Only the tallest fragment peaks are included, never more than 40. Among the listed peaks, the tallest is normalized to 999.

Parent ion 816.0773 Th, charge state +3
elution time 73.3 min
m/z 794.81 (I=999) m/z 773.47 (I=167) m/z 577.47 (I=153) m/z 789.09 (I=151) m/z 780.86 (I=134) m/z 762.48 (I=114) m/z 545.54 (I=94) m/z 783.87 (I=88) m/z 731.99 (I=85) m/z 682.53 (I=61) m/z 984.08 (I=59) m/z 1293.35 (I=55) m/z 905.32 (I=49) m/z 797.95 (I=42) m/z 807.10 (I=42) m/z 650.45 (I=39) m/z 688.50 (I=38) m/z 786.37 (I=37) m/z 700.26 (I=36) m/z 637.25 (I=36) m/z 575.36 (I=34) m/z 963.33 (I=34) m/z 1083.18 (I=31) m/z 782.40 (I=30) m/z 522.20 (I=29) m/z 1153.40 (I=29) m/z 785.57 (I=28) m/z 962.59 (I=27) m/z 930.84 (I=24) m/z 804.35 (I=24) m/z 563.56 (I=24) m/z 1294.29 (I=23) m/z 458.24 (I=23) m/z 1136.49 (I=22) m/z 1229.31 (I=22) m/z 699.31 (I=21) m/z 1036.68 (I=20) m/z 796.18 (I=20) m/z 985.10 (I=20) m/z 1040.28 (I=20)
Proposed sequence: [TMT6plex]-K[TMT6plex]AM[Oxidation]GYQPLVTMDDAM[Oxidation]ER, near certain, 99%
From protein: Sterol-4-alpha-carboxylate 3-dehydrogenase, decarboxylating (NSDHL, Q15738)
Organism: Homo sapiens
Neutral mass: 2445.210 Da
Order not fixed by the main ion series: K1-Q6, P7-L8, M11-D12, A14-R17
Explained peaks:
y4	522.20
b6++	577.47
y5	637.25
b9++	731.99
b10-H2O++	773.47
b10++	782.40
y13-H2O++	783.87
b12++	905.32
y8	984.08
y8 isotope	985.10
y9	1083.18
b6	1153.40
y11	1293.35
y11 isotope	1294.29

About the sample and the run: This one is from Homo sapiens. Sample details: run type: fraction series; material: hiPSC-derived pancreatic endocrine cells and adult pancreatic islets (mixed in TMT pool); extract: basic pH reversed-phase peptide fraction. The proteins had been digested by trypsin. The instrument was Orbitrap Fusion, and the fragmentation method was CID. Expect fragment mass errors of up to 0.5 m/z.